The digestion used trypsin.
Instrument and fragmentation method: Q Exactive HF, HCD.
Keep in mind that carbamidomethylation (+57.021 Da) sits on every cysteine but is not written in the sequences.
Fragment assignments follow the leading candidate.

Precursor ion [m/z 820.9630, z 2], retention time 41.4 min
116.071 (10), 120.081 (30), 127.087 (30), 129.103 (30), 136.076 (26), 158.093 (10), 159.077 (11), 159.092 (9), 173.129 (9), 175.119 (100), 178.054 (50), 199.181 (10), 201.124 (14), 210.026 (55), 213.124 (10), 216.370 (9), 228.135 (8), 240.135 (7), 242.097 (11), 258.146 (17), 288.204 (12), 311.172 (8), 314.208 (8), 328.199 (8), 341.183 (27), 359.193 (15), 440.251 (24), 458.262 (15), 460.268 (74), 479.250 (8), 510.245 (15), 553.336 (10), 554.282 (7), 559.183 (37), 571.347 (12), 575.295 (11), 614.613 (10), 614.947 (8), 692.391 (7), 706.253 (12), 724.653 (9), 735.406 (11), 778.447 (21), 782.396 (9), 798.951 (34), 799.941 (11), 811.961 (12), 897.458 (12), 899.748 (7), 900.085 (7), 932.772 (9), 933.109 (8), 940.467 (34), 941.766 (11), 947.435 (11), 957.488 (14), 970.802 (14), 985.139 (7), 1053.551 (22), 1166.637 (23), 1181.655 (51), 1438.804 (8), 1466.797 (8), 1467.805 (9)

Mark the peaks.
y1: 175.119
y3: 460.268
y4: 575.295
y7: 957.488
y7++: 479.250
y11++: 692.391
b2: 159.077
b3: 258.146
b4: 359.193
b5: 458.262
b6: 571.347
b11: 1181.655
b13: 1466.797
y1-NH3: 158.093
y7-NH3: 940.467
y8-NH3: 1053.551
y9-NH3: 1166.637
b3-H2O: 240.135
b4-H2O: 341.183
b5-H2O: 440.251
b6-H2O: 553.336
a13: 1438.804
p-H2O++: 811.961
int VT-CO: 173.129
int VT: 201.124
int TVI: 314.208
Imm-W: 159.092
b13 M+1: 1467.805

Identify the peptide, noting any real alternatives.
TGVTVIIPREDVWR (prob. 99%)

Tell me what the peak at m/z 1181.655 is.
mz=1181.655; ion=b11; description=the first 11 residues (TGVTVIIPRED), charge 1+

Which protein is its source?
Peptidase S58 (dmpA, A0A0S4KR80), residues 94 to 107.

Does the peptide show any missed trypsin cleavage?
The missed-cleavage count is 1, with no cut after R9.

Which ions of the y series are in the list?
y1, y3, y4, y7 and y11.